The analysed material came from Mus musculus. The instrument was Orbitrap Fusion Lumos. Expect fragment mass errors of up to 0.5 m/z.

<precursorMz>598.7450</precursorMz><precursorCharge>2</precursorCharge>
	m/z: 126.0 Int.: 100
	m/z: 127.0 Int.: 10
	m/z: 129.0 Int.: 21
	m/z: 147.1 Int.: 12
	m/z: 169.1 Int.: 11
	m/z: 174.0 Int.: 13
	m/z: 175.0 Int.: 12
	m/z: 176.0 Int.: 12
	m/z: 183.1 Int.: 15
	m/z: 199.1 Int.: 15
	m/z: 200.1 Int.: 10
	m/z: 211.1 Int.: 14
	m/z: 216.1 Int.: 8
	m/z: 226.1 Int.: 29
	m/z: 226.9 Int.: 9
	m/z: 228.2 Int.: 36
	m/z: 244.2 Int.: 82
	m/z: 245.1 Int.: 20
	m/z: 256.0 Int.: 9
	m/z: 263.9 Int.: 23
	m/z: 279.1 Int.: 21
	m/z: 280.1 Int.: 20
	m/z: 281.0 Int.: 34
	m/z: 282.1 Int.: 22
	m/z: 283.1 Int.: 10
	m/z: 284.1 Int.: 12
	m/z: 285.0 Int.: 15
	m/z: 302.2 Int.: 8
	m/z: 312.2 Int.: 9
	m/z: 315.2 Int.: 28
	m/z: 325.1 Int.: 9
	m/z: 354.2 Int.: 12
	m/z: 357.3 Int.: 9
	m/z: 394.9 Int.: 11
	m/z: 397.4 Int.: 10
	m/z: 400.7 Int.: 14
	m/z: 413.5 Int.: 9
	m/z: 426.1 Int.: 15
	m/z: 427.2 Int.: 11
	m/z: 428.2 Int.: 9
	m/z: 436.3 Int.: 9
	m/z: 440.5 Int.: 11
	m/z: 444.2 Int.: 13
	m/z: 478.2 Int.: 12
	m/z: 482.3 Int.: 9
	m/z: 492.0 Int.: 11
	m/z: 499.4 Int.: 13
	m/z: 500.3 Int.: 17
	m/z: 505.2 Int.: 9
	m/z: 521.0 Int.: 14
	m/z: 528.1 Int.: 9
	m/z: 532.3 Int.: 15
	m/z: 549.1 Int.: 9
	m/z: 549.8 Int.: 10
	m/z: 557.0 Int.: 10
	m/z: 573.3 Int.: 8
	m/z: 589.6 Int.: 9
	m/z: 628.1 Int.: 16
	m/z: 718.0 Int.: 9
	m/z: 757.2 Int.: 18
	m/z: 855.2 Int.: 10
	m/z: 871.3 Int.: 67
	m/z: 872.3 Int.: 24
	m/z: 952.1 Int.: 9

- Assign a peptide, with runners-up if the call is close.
  1. [+42.0106]-GKNS[+79.9663]DEEAPK (prob. 0.85)
2. GK[+42.0106]NS[+79.9663]DEEAPK (prob. 0.10)
These differ only in where the modification sits.

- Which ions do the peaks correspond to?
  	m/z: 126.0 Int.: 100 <n/a>
	m/z: 127.0 Int.: 10 <n/a>
	m/z: 129.0 Int.: 21 <y1-H2O>
	m/z: 147.1 Int.: 12 <y1>
	m/z: 169.1 Int.: 11 <n/a>
	m/z: 174.0 Int.: 13 <n/a>
	m/z: 175.0 Int.: 12 <n/a>
	m/z: 176.0 Int.: 12 <n/a>
	m/z: 183.1 Int.: 15 <n/a>
	m/z: 199.1 Int.: 15 <n/a>
	m/z: 200.1 Int.: 10 <n/a>
	m/z: 211.1 Int.: 14 <b2-NH3>
	m/z: 216.1 Int.: 8 <n/a>
	m/z: 226.1 Int.: 29 <y2-H2O>
	m/z: 226.9 Int.: 9 <n/a>
	m/z: 228.2 Int.: 36 <b2>
	m/z: 244.2 Int.: 82 <y2>
	m/z: 245.1 Int.: 20 <n/a>
	m/z: 256.0 Int.: 9 <n/a>
	m/z: 263.9 Int.: 23 <n/a>
	m/z: 279.1 Int.: 21 <n/a>
	m/z: 280.1 Int.: 20 <n/a>
	m/z: 281.0 Int.: 34 <n/a>
	m/z: 282.1 Int.: 22 <n/a>
	m/z: 283.1 Int.: 10 <n/a>
	m/z: 284.1 Int.: 12 <n/a>
	m/z: 285.0 Int.: 15 <n/a>
	m/z: 302.2 Int.: 8 <n/a>
	m/z: 312.2 Int.: 9 <n/a>
	m/z: 315.2 Int.: 28 <y3>
	m/z: 325.1 Int.: 9 <b3-NH3>
	m/z: 354.2 Int.: 12 <n/a>
	m/z: 357.3 Int.: 9 <n/a>
	m/z: 394.9 Int.: 11 <n/a>
	m/z: 397.4 Int.: 10 <n/a>
	m/z: 400.7 Int.: 14 <n/a>
	m/z: 413.5 Int.: 9 <n/a>
	m/z: 426.1 Int.: 15 <n/a>
	m/z: 427.2 Int.: 11 <n/a>
	m/z: 428.2 Int.: 9 <n/a>
	m/z: 436.3 Int.: 9 <n/a>
	m/z: 440.5 Int.: 11 <n/a>
	m/z: 444.2 Int.: 13 <y4>
	m/z: 478.2 Int.: 12 <n/a>
	m/z: 482.3 Int.: 9 <n/a>
	m/z: 492.0 Int.: 11 <n/a>
	m/z: 499.4 Int.: 13 <n/a>
	m/z: 500.3 Int.: 17 <n/a>
	m/z: 505.2 Int.: 9 <n/a>
	m/z: 521.0 Int.: 14 <n/a>
	m/z: 528.1 Int.: 9 <n/a>
	m/z: 532.3 Int.: 15 <n/a>
	m/z: 549.1 Int.: 9 <n/a>
	m/z: 549.8 Int.: 10 <n/a>
	m/z: 557.0 Int.: 10 <n/a>
	m/z: 573.3 Int.: 8 <y5>
	m/z: 589.6 Int.: 9 <n/a>
	m/z: 628.1 Int.: 16 <n/a>
	m/z: 718.0 Int.: 9 <n/a>
	m/z: 757.2 Int.: 18 <n/a>
	m/z: 855.2 Int.: 10 <y7>
	m/z: 871.3 Int.: 67 <y8-H3PO4>
	m/z: 872.3 Int.: 24 <y8-H3PO4 isotope>
	m/z: 952.1 Int.: 9 <n/a>

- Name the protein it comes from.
  Inhibitor of growth protein 4 (Ing4, Q8C0D7), residues 147 to 156.

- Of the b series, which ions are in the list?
  b2.